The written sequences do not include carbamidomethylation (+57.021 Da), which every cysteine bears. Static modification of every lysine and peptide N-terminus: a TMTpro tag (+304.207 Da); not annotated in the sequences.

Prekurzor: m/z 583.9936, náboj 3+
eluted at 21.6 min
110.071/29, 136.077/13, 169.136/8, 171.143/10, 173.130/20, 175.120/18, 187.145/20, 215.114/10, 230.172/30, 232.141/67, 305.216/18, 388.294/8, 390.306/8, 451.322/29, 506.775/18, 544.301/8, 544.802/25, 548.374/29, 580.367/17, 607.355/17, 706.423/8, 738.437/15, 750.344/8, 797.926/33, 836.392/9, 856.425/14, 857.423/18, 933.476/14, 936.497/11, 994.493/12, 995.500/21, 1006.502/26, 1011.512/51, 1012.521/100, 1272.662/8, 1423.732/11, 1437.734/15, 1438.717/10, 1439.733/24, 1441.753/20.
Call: RYVSSDGTEK 0.90
Mods: only the fixed ones
Formula: C63[13C]14H126N16[15N]4O25
Monoisotopic mass: 1748.9554 Da
Bonds covered: 3 of 9
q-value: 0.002
Source protein: Ankyrin-2 (Ank2, Q8C8R3)
Residues: 3847-3856
Taxon: Mus musculus
Explained peaks:
110.071/29 n/a, 136.077/13 Imm-Y, 169.136/8 n/a, 171.143/10 n/a, 173.130/20 n/a, 175.120/18 n/a, 187.145/20 n/a, 215.114/10 n/a, 230.172/30 n/a, 232.141/67 n/a, 305.216/18 intact tag, 388.294/8 n/a, 390.306/8 n/a, 451.322/29 y1, 506.775/18 b6 2+, 544.301/8 n/a, 544.802/25 n/a, 548.374/29 n/a, 580.367/17 y2, 607.355/17 b2-NH3, 706.423/8 b3-NH3, 738.437/15 y4, 750.344/8 n/a, 797.926/33 n/a, 836.392/9 n/a, 856.425/14 n/a, 857.423/18 n/a, 933.476/14 n/a, 936.497/11 n/a, 994.493/12 n/a, 995.500/21 n/a, 1006.502/26 n/a, 1011.512/51 n/a, 1012.521/100 n/a, 1272.662/8 n/a, 1423.732/11 n/a, 1437.734/15 n/a, 1438.717/10 n/a, 1439.733/24 n/a, 1441.753/20 n/a.

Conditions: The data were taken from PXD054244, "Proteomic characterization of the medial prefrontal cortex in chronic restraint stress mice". Species of origin: Mus musculus. Experimental condition: material: medial prefrontal cortex. Protease used: trypsin. Instrument of acquisition: Orbitrap Fusion Lumos.